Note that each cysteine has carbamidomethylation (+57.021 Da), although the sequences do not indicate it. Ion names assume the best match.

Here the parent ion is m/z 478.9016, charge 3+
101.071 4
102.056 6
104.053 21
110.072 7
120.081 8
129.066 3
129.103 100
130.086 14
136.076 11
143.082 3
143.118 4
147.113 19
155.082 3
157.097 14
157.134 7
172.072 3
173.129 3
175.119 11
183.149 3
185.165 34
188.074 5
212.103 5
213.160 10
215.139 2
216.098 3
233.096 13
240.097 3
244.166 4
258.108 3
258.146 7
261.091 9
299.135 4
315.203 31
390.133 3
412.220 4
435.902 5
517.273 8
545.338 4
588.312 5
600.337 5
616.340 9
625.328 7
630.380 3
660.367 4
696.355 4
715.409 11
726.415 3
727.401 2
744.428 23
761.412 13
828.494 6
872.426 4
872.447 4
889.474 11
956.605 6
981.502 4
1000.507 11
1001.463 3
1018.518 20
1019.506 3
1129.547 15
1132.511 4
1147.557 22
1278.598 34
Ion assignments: 101.071 Imm-Q, 102.056 Imm-E, 104.053 Imm-M, 129.103 a2, 130.086 y1-NH3, 147.113 y1, 157.097 b2, 233.096 internal ME-CO, 240.097 internal EQ-H2O, 258.108 internal EQ, 258.146 y2-H2O, 261.091 internal ME, 390.133 internal MEE, 545.338 y4, 660.367 y5, 761.412 y6, 872.447 y7-NH3, 889.474 y7, 1000.507 y8-H2O, 1018.518 y8, 1129.547 y9-H2O, 1147.557 y9, 1278.598 y10
Leading candidate: GVMEEQTDRLEK [99%]
Modifications: none | Theoretical neutral mass: 1433.6820 Da | Precursor mass error: +0.6 ppm | Matched intensity: 55% | Bond coverage: 8 of 11 | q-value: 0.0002 | Precursor neutral mass: 1433.683 Da | Residues the ladder does not order: G1-V2, R9-E11

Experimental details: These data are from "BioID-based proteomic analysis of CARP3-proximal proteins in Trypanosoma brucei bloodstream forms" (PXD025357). Biological source: Trypanosoma brucei. The sample: material: cells; time: bloodstream form. Protease for the digest: trypsin. Measured on Q Exactive. Where isotope peaks gave a fragment's charge, it was converted to its singly charged m/z.